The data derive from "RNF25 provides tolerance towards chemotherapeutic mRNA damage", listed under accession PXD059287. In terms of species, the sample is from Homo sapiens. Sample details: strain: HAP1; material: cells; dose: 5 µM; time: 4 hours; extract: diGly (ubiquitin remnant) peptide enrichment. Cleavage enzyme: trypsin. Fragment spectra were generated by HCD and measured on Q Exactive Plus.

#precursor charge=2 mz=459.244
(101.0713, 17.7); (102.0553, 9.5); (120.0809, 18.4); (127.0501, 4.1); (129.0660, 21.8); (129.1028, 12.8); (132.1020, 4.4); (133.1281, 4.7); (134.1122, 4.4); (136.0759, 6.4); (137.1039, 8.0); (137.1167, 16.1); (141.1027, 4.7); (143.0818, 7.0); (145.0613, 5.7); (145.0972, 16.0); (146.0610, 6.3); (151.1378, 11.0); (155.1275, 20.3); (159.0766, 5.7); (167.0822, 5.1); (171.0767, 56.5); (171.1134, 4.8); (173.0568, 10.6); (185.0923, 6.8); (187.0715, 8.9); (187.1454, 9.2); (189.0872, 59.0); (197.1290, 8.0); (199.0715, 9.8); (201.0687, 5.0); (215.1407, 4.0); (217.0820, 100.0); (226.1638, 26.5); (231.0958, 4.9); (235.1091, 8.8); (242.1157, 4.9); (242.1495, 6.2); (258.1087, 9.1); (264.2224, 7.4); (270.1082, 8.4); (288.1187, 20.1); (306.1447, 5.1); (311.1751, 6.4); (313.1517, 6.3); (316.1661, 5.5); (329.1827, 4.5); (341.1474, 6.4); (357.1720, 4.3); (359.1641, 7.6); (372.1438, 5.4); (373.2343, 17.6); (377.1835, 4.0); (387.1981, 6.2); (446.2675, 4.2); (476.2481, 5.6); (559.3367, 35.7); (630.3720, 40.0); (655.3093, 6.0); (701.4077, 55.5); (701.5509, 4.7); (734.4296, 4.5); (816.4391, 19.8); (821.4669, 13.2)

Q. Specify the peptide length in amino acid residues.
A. A total of 9 residues.

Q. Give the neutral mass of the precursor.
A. Taking the proton mass 1.00728 off the m/z and then multiplying by 2 gives 916.473 Da.

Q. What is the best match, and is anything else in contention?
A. TDAAVSFAK(+8)
Probability: 99%

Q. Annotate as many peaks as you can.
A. Imm-F (120.08); y1-H2O (137.12); internal-AA (143.08); y1 (155.13); internal-DA-CO (159.08); internal-AV (171.11); internal-DA (187.07); a2 (189.09); b2-H2O (199.07); b2 (217.08); y2 (226.16); internal-SF (235.11); internal-AAV (242.15); internal-DAA (258.11); b3-H2O (270.11); b3 (288.12); internal-SFA (306.14); internal-AAVS (329.18); b4-H2O (341.15); y3 (373.23); y5 (559.34); y6 (630.37); y7 (701.41); y8 (816.44)

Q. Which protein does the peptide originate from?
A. ADP/ATP translocase 2 (SLC25A5, P05141), residues 2 to 10.